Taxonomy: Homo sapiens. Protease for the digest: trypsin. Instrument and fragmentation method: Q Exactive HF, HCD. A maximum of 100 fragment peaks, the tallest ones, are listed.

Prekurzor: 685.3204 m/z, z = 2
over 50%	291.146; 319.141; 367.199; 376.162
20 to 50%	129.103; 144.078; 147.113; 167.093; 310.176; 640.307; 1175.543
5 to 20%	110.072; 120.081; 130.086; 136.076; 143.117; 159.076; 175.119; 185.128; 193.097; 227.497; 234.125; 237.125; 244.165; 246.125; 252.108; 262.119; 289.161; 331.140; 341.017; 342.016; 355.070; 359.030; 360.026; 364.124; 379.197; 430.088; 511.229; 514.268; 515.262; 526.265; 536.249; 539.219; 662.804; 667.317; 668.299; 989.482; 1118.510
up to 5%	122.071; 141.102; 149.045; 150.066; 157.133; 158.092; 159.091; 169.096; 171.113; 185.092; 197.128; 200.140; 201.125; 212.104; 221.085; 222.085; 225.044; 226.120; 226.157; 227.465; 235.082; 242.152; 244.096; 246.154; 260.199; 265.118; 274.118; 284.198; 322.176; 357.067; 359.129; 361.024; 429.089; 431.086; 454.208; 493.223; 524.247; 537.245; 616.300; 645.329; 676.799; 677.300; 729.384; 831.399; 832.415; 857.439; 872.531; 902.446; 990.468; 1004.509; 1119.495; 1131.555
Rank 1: H[Carbamidomethyl]GESAWNLENR 0.45; [Carbamidomethyl]-HGESAWNLENR 0.30
Precursor neutral mass: 1368.626 Da
Ion assignments for the first candidate: 175.119 [y1]; 289.161 [y2]; 645.329 [y5]; 831.399 [y6]; 902.446 [y7]; 989.482 [y8]; 1118.510 [y9]; 1175.543 [y10]; 252.108 [b2]; 539.219 [b5]; 158.092 [y1-NH3]; 167.093 [a1]; 676.799 [p-NH3++]; 110.072 [Imm-H]; 159.091 [Imm-W]; 677.300 [p-NH3++ iso1]